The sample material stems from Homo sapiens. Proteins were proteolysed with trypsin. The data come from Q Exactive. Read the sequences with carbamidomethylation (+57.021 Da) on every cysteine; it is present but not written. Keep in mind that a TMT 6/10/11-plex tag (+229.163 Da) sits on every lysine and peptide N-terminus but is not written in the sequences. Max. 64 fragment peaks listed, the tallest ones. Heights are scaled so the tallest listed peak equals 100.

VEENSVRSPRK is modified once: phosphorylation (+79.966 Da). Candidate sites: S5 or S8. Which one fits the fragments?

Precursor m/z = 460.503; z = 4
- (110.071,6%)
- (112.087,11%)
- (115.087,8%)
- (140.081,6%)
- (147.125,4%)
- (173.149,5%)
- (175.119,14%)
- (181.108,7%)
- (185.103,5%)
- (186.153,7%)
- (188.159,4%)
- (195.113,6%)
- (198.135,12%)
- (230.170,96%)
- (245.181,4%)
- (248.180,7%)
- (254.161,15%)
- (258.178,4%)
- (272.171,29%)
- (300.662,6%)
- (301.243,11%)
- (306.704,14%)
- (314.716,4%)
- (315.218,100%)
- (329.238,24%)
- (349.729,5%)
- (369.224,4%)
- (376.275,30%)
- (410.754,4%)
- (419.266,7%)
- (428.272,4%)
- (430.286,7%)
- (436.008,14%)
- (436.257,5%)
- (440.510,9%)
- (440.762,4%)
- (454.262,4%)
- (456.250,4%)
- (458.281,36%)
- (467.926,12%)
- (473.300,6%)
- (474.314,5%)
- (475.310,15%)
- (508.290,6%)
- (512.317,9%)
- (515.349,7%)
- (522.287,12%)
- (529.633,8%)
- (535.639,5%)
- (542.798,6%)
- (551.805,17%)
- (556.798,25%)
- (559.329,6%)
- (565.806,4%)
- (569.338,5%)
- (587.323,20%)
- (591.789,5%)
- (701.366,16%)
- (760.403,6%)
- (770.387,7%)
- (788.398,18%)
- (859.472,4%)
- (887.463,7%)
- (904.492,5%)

b7++ at 522.287, b5 at 788.398 and b6 at 887.463 can be explained by S8 but not by S5. The modification resides on S8; written in full, VEENSVRS(ph)PRK.

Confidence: secure
Explained peaks:
  112.087 imm R-NH3
  230.170 intact tag
  254.161 internal PR
  258.178 y2-NH3++
  301.243 a1
  306.704 y3-NH3++
  315.218 y3++
  329.238 b1
  349.729 y4-H3PO4++
  376.275 y1
  430.286 a2
  436.008 prec-H3PO4++++
  436.257 prec-H3PO4++++ isotope
  456.250 prec-NH3++++
  458.281 b2
  515.349 y2-NH3
  522.287 b7++
  556.798 b8-H3PO4++
  559.329 a3
  587.323 b3
  701.366 b4
  760.403 a5
  770.387 b5-H2O
  788.398 b5
  859.472 a6
  887.463 b6